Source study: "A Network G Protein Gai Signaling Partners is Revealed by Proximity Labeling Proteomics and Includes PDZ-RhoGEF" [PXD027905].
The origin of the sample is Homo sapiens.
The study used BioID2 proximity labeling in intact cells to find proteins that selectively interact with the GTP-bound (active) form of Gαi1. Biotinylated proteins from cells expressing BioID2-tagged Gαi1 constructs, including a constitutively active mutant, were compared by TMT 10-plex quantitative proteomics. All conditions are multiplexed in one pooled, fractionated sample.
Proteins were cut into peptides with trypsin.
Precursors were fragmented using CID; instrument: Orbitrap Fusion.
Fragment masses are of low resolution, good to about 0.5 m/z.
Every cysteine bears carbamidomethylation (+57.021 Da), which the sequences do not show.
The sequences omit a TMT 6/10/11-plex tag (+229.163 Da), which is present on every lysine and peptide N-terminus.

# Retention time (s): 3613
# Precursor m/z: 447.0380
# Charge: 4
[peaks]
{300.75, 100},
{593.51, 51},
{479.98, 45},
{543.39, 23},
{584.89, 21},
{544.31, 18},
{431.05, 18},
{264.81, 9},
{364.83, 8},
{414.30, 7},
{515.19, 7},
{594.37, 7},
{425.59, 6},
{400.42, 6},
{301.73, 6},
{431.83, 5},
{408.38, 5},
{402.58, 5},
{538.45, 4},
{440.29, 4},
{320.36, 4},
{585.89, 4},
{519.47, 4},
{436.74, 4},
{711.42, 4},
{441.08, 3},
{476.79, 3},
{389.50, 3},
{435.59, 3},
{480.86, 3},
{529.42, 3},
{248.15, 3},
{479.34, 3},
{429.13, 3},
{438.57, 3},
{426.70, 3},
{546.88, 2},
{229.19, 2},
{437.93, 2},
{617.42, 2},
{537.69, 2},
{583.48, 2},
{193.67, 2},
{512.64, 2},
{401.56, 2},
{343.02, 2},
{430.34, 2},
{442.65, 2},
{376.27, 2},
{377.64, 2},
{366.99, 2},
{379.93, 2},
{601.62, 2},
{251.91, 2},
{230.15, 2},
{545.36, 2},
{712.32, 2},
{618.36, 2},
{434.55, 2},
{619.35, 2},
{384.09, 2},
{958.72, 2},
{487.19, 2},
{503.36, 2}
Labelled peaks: 479.98 y4 2+; 529.42 y5 2+ +V; 593.51 y6 2+ +Q; 300.75 b3 2+ +RVD; 364.83 b4 2+ +Q; 414.30 b5 2+ +V
Hits:
* RVDQVPQKK (prob. 99%)
Mods: only the fixed ones; Mass error: -0.7 ppm; Bond coverage: 3 of 8; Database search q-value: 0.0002; From protein: Sp110 nuclear body protein (SP110, Q9HB58); Residues the ladder does not order: R1-D3, P6-K9